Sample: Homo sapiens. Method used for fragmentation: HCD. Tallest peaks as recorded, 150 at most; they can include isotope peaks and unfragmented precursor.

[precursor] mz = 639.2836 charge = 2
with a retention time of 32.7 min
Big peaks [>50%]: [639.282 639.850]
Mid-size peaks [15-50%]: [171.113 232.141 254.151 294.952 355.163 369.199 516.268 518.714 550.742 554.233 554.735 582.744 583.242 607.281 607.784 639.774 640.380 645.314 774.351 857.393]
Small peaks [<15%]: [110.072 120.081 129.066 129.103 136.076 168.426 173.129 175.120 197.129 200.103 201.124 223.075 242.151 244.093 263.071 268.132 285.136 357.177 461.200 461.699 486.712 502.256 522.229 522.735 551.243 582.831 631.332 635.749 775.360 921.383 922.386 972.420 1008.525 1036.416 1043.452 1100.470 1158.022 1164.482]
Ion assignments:
175.120 → y1
232.141 → y2
369.199 → y3
516.268 → y4
645.314 → y5
774.351 → y6
921.383 → y7
461.200 → y7^2+
1036.416 → y8
518.714 → y8^2+
554.233 → y9^2+
1164.482 → y10
582.744 → y10^2+
171.113 → b2
242.151 → b3
357.177 → b4
857.393 → y7-CH4SO
972.420 → y8-CH4SO
486.712 → y8-CH4SO^2+
1043.452 → y9-CH4SO
522.229 → y9-CH4SO^2+
550.742 → y10-CH4SO^2+
607.281 → parent-CH4SO^2+
639.282 → parent^2+
129.066 → internal-GA
244.093 → internal-GAD
263.071 → internal-DM(+15.99)
285.136 → internal-FH
110.072 → imm. H
120.081 → imm. F
461.699 → y7^2+ isotope
522.735 → y9-CH4SO^2+ isotope
551.243 → y10-CH4SO^2+ isotope
554.735 → y9^2+ isotope
583.242 → y10^2+ isotope
607.784 → parent-CH4SO^2+ isotope
775.360 → y6 isotope
922.386 → y7 isotope
Peptide call: LGADM(+15.99)EEFHGR - firm
Modifications: oxidation on M5
Elemental formula: C53H80N16O19S
Monoisotopic mass: 1276.5506 Da
Mass error: +1.6 ppm
Share of listed intensity explained: 70%
Backbone bonds with an ion: 10 of 10
Source protein: Protein cereblon (CRBN, Q96SW2)
Location: 60-70
Observed mass: 1276.553 Da